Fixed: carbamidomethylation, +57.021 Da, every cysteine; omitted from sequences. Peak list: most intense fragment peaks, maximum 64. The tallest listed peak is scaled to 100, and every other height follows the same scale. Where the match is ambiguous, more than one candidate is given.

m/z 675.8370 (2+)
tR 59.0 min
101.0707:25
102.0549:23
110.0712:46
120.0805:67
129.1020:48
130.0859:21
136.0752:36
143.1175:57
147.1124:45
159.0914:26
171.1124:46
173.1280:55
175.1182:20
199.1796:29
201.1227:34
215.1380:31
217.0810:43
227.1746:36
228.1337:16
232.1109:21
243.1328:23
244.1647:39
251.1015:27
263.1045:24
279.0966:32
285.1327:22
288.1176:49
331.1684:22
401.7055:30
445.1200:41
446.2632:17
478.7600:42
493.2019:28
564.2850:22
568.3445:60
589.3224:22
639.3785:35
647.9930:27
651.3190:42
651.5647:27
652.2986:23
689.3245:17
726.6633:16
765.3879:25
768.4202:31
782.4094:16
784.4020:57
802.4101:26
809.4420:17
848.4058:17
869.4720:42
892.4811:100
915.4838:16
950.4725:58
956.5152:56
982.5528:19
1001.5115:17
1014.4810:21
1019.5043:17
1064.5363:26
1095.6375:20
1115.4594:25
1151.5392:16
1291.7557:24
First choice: SEALGQIFDSQR (confidence 85%); alternatively another sequence or form (confidence 15%)
Molecular formula: C57H91N17O21 | Matched intensity: 16% | Bonds covered: 6 of 11 | Neutral mass: 1349.659 Da
Peak labels:
175.1182: y1
652.2986: y5
765.3879: y6
950.4725: y8
217.0810: b2
288.1176: b3
101.0707: immonium Q
102.0549: immonium E
120.0805: immonium F

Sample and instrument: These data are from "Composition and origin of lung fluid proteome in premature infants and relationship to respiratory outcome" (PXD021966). The sample derives from Homo sapiens. Sample conditions: material: tracheal aspirate; clinical group: intubated premature infant with lung injury. Enzymatic digestion was performed using trypsin. Mass spectrometer Q Exactive, fragmentation HCD.